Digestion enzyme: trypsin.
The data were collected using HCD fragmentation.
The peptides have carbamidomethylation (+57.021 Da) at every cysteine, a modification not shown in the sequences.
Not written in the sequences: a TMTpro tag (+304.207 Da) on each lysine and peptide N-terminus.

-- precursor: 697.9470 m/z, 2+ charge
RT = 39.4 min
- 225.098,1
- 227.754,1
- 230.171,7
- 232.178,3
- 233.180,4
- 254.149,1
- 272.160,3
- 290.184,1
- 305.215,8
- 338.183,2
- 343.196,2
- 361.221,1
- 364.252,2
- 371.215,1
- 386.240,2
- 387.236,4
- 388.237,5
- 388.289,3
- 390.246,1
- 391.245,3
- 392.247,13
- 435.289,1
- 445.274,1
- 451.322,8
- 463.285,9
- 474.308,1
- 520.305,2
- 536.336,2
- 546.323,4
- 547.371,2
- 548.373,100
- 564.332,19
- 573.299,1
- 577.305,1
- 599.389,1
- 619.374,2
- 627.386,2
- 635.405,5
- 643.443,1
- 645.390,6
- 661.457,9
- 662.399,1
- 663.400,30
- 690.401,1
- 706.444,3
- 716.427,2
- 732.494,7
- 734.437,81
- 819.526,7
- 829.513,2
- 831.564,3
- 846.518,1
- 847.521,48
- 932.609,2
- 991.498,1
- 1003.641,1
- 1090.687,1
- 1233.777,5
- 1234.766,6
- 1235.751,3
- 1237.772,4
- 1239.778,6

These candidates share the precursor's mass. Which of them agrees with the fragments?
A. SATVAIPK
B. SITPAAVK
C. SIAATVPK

Choice A (SATVAIPK). A count of matched b and y ions gives 13 for A, 3 for B and 6 for C.

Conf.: very likely, 90%
Other contenders: SATVALPK | long shot, 5%
What each peak is, assuming the first: y2 548.373 | b5 734.437 | b6 847.521 | b4 663.400 | b3 564.332 | b1 392.247 | y3 661.457 | b2 463.285 | tag ion 305.215 | y1 451.322 | y4 732.494 | a6 819.526 | b4-H2O 645.390 | a4 635.405 | b3-H2O 546.323 | a5 706.444 | y5 831.564 | internal ATV 272.160 | a3 536.336 | internal ATVA 343.196 | a1 364.252 | y6 932.609 | b5-H2O 716.427 | b6-H2O 829.513 | a2 435.289 | y3-H2O 643.443 | b2-H2O 445.274 | internal ATV-H2O 254.149 | y7 1003.641